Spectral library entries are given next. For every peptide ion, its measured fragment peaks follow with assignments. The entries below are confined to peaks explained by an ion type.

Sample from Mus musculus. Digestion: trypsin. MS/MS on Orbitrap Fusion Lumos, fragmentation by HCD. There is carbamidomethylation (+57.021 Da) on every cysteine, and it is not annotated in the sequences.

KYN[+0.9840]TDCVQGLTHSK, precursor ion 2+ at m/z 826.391
<pre>
136.076/395 = immonium Y
147.113/215 = y1
225.098/229 = int(HS)
234.145/555 = y2
239.114/239 = int(TH)
274.155/287 = b2-18
275.139/175 = b2-17
292.166/275 = b2
353.195/269 = y3-18
371.204/654 = y3
389.185/237 = b3-18
407.194/595 = b3
454.237/181 = y4-18
472.250/457 = y4
642.356/723 = y6
770.415/292 = y7
1010.424/178 = b8
1029.510/562 = y9
1144.543/267 = y10
1227.571/183 = y11-18
1228.564/187 = y11-17
1245.588/791 = y11
1263.575/221 = b11-18
1281.568/318 = b11
1342.601/260 = y12-18
1360.617/999 = y12
</pre>
ID confidence: near certain

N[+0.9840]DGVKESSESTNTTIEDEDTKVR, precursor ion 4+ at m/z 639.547
<pre>
175.119/196 = y1
199.071/112 = int(ES-18)
203.066/170 = a2
216.098/194 = int(TN)
217.082/102 = int(ES)
231.061/236 = b2
252.169/129 = y4^2
274.188/128 = y2
288.083/203 = b3
431.718/100 = y7^2
487.233/136 = y8-18^2
496.240/203 = y8^2
503.332/260 = y4
552.782/212 = y9^2
603.305/259 = y10^2
618.357/188 = y5
644.290/137 = b6
653.830/202 = y11^2
701.845/143 = y12-18^2
702.342/212 = y12-17^2
710.852/118 = y12^2
711.352/143 = y12^2 M+1
731.325/163 = b7
747.400/267 = y6
800.344/170 = b8-18
818.355/125 = b8
862.428/528 = y7
947.399/167 = b9
973.458/165 = y8-18
991.470/999 = y8
1016.419/115 = b10-18
1104.550/378 = y9
1205.598/212 = y10
</pre>
ID confidence: near certain